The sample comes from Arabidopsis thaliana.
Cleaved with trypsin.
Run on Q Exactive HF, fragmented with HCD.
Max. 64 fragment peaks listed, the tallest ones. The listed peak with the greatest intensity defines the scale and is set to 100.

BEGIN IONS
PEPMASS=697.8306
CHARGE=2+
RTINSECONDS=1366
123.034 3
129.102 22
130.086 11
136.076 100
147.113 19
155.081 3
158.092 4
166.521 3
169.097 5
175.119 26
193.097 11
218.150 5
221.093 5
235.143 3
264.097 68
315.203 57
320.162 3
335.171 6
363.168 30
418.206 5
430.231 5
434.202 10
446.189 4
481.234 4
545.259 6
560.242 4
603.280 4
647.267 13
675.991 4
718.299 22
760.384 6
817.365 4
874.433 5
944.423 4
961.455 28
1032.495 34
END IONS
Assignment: (carb)-GYVASNSKDDPAK
Certainty: 0.90
PTMs: carbamylation on the N-terminus
Molecular formula: C58H91N17O23
Error: -0.5 ppm
Explained intensity: 79%
Bond coverage: 10 of 12
Observed mass: 1393.647 Da
Residues whose order the peaks leave open: G1-Y2, S7-K8
Fragment ions:
| m/z | ion |
|---|---|
| 129.102 | y1-18 |
| 130.086 | y1-17 |
| 136.076 | imm(Y) |
| 147.113 | y1 |
| 169.097 | internal PA |
| 218.150 | y2 |
| 264.097 | b2 |
| 315.203 | y3 |
| 335.171 | a3 |
| 363.168 | b3 |
| 430.231 | y4 |
| 434.202 | b4 |
| 446.189 | internal SKDD |
| 481.234 | y9^2 |
| 545.259 | y5 |
| 760.384 | y7 |
| 874.433 | y8 |
| 944.423 | y9-17 |
| 961.455 | y9 |
| 1032.495 | y10 |